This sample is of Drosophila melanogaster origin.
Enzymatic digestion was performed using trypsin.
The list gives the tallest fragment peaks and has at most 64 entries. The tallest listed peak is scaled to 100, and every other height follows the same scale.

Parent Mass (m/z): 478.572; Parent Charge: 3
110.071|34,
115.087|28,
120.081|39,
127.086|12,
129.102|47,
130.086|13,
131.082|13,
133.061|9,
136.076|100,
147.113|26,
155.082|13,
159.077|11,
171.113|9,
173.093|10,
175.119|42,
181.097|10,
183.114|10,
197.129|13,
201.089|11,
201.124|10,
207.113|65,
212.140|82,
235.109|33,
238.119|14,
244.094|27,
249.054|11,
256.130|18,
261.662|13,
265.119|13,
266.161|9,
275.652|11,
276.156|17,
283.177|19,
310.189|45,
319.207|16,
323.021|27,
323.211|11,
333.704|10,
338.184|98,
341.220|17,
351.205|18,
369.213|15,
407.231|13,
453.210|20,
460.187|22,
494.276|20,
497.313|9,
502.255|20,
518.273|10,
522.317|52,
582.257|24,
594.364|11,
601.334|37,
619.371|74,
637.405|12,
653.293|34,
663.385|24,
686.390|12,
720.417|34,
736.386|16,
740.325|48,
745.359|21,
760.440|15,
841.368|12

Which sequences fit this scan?
HKLDVTSAEDYR (prob. 99%)

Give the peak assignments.
imm H at 110.071 | imm Y at 136.076 | y1 at 175.119 | b2 at 266.161 | y2 at 338.184 | y3 at 453.210 | b4 at 494.276 | y4 at 582.257 | y5 at 653.293 | y6 at 740.325 | y7 at 841.368

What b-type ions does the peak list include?
b2 and b4.

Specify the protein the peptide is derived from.
T-complex protein 1 subunit epsilon (CCT5, Q7KKI0), residues 265 to 276; it is shared, with other genes numbering 1.

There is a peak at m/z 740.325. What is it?
The peak at m/z 740.325 belongs to y6, i.e. the last 6 residues (SAEDYR), charge 1+.